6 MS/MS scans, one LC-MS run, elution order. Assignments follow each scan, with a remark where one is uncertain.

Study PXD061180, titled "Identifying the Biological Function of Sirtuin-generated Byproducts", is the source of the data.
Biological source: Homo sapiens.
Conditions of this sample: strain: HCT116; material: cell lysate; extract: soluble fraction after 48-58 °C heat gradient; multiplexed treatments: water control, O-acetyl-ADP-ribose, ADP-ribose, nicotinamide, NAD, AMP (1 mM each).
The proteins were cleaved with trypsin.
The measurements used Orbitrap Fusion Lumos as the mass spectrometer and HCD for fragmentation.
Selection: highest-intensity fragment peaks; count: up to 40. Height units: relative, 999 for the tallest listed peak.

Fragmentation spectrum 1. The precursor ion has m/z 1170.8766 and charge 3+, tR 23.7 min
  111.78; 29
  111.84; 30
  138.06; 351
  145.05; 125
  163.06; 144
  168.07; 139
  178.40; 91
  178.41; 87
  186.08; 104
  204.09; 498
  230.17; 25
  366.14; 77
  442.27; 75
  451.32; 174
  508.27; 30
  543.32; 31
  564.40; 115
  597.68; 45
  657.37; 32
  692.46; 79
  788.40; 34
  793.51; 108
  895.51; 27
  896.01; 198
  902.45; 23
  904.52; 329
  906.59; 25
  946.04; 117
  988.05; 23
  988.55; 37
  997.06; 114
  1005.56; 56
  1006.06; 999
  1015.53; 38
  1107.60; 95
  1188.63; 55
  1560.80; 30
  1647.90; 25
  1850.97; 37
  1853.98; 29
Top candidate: (tmtpro)-HTNMN(HexNAc2Hex8)LTQLK(tmtpro)
Estimated probability: 90%
Fragment annotation: 138.06 HexNAc fragment oxonium | 168.07 HexNAc-2H2O oxonium | 186.08 HexNAc-H2O oxonium | 204.09 HexNAc oxonium | 366.14 HexHexNAc oxonium | 442.27 b1+ | 451.32 y1+ | 508.27 b6++ | 543.32 b2+ | 564.40 y2+ | 657.37 b3+ | 692.46 y3+ | 788.40 b4+ | 793.51 y4+ | 902.45 b5+ | 904.52 Y0++ | 906.59 y5+ | 1006.06 Y1++ | 1015.53 b6+ | 1107.60 Y2++ | 1188.63 Y3++

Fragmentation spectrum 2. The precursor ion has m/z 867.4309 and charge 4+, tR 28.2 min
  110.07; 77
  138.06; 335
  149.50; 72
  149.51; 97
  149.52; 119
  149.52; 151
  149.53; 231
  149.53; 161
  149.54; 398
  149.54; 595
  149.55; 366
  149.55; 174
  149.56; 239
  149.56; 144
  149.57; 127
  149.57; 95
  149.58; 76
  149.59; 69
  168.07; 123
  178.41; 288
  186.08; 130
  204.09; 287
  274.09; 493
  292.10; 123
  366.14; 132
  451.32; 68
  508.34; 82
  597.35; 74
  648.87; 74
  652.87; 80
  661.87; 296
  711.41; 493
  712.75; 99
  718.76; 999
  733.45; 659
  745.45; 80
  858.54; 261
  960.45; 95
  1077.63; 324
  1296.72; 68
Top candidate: (tmtpro)-LQAAGLPHT(O-HexNAc2Hex2NeuAc2)EVPQGK(tmtpro)
Estimated probability: 90%
Fragment annotation: 110.07 imm(H) | 138.06 HexNAc fragment oxonium | 168.07 HexNAc-2H2O oxonium | 186.08 HexNAc-H2O oxonium | 204.09 HexNAc oxonium | 274.09 NeuAc-H2O oxonium | 292.10 NeuAc oxonium | 366.14 HexHexNAc oxonium | 451.32 y1+ | 508.34 y2+ | 597.35 b9++ | 648.87 y9++ | 652.87 b10-H2O++ | 661.87 b10++ | 711.41 b11++ | 718.76 Y0+++ | 733.45 y4+ | 745.45 b5+ | 858.54 b6+ | 1077.63 Y0++ | 1296.72 y9+

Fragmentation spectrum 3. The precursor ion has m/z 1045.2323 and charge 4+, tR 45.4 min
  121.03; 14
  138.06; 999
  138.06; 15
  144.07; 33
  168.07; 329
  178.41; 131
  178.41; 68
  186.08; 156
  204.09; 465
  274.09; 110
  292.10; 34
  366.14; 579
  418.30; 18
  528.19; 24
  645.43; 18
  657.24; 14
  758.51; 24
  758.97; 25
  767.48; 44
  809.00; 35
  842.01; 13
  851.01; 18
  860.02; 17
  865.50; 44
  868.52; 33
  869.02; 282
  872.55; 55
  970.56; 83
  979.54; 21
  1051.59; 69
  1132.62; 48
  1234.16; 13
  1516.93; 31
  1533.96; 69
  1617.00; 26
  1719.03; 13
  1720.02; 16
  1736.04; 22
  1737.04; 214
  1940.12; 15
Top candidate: (tmtpro)-LLNINPN(HexNAc6Hex7NeuAc1)K(tmtpro)
Estimated probability: 90%
Fragment annotation: 138.06 HexNAc fragment oxonium | 144.07 HexNAc fragment oxonium | 168.07 HexNAc-2H2O oxonium | 186.08 HexNAc-H2O oxonium | 204.09 HexNAc oxonium | 274.09 NeuAc-H2O oxonium | 292.10 NeuAc oxonium | 366.14 HexHexNAc oxonium | 418.30 b1+ | 528.19 Hex2HexNAc oxonium | 645.43 b3+ | 657.24 HexHexNAcNeuAc oxonium | 758.51 b4+ | 767.48 Y0++ | 869.02 Y1++ | 872.55 b5+ | 970.56 Y2++ | 1051.59 Y3++ | 1132.62 Y4++ | 1533.96 Y0+ | 1737.04 Y1+ | 1940.12 Y2+

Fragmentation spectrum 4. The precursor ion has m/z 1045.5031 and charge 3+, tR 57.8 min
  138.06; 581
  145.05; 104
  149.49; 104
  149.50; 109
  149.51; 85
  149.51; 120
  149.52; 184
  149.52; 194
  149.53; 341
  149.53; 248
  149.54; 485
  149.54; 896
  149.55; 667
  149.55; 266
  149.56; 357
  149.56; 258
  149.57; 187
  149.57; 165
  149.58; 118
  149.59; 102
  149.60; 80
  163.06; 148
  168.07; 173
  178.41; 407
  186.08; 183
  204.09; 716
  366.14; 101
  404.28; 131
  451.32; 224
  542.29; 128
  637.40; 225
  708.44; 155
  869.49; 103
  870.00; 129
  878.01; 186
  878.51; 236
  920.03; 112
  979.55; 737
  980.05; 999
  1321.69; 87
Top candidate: (tmtpro)-VIN(HexNAc2Hex6)ETWAWK(tmtpro) via the M+1 peak
Estimated probability: 90%
Fragment annotation: 138.06 HexNAc fragment oxonium | 168.07 HexNAc-2H2O oxonium | 186.08 HexNAc-H2O oxonium | 204.09 HexNAc oxonium | 366.14 HexHexNAc oxonium | 404.28 b1+ | 451.32 y1+ | 637.40 y2+ | 708.44 y3+ | 878.01 Y0++ | 878.51 Y0++ M+1 | 979.55 Y1++ | 980.05 Y1++ M+1

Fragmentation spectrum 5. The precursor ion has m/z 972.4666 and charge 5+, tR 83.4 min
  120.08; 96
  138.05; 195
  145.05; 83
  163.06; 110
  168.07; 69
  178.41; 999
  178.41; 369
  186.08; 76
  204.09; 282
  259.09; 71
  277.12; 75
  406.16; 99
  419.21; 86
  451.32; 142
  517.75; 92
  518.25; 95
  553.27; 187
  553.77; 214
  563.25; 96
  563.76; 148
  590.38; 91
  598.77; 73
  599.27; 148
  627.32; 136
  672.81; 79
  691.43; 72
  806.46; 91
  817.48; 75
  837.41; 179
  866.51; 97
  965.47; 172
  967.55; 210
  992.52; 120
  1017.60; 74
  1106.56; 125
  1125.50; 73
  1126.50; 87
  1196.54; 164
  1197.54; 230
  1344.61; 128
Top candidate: no peptide assigned

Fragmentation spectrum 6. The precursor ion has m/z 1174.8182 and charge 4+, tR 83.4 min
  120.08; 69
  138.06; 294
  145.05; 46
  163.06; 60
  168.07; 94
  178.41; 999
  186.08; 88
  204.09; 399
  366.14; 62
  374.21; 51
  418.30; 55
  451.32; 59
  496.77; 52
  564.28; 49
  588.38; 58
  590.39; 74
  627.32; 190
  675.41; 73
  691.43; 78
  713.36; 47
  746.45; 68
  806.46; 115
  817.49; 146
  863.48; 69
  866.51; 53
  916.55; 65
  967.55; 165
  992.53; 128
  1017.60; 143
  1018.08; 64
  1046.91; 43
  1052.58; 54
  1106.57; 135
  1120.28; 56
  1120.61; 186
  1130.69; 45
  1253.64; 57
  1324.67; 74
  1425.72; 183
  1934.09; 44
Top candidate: (tmtpro)-ITATDGENFATPLYIN(HexNAc2Hex7)ITVAASHK(tmtpro)
Estimated probability: 90%
Fragment annotation: 120.08 imm(F) | 138.06 HexNAc fragment oxonium | 168.07 HexNAc-2H2O oxonium | 186.08 HexNAc-H2O oxonium | 204.09 HexNAc oxonium | 366.14 HexHexNAc oxonium | 374.21 internal-PLY | 418.30 b1+ | 451.32 y1+ | 588.38 y2+ | 590.39 b3+ | 675.41 y3+ | 691.43 b4+ | 746.45 y4+ | 806.46 b5+ | 817.49 y5+ | 863.48 b6+ | 916.55 y6+ | 992.53 b7+ | 1017.60 y7+ | 1052.58 Y0+++ | 1106.57 b8+ | 1120.28 Y1+++ | 1120.61 Y1+++ M+1 | 1130.69 y8+ | 1253.64 b9+ | 1324.67 b10+ | 1425.72 b11+